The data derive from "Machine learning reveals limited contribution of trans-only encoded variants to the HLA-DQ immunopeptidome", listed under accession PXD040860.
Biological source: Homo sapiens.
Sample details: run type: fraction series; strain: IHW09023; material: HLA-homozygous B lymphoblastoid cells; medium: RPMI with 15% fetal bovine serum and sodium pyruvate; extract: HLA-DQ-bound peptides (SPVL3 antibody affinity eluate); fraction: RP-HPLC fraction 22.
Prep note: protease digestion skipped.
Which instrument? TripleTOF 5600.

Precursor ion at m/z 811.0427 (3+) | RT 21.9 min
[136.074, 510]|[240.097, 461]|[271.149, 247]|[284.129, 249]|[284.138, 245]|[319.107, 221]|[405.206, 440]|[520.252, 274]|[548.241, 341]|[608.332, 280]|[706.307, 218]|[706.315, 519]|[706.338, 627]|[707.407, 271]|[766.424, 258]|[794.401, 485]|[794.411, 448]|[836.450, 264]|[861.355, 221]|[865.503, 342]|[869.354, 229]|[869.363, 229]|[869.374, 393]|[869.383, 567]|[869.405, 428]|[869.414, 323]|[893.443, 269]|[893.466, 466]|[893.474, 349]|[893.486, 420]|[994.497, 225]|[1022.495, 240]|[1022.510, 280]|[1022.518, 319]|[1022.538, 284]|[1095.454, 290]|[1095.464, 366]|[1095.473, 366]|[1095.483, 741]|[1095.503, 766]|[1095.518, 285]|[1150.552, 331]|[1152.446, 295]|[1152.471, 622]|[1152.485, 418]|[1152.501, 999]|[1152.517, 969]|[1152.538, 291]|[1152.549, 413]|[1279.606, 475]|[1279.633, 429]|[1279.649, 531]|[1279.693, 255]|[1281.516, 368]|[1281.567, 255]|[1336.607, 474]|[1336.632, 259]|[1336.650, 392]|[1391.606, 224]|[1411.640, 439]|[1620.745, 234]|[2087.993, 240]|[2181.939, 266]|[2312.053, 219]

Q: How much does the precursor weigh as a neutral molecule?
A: It comes to 2430.106 Da, via (m/z − 1.00728) × 3.

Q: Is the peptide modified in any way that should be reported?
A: No, none to report.

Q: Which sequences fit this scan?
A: GEPRAPWVEQEGPEYWDRET
How sure: 0.99

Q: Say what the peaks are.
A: 1152.501 y9, 869.383 y6, 706.315 y5, 136.074 imm. Y, 794.401 b7, 1279.606 b11, 893.466 b8, 405.206 y3, 1281.516 y10, 1095.473 y8, 548.241 y8 2+, 1150.552 b10, 1022.510 b9, 608.332 b6, 520.252 y4, 707.407 internal-PRAPWV, 1336.632 b12, 284.129 b3, 1391.606 y11-H2O, 2312.053 b19

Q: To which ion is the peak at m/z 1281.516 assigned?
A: The peak at m/z 1281.516 comes from y10, that is, the last 10 residues (EGPEYWDRET), charge 1+.

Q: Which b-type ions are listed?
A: b3, b6, b7, b8, b9, b10, b11, b12 and b19.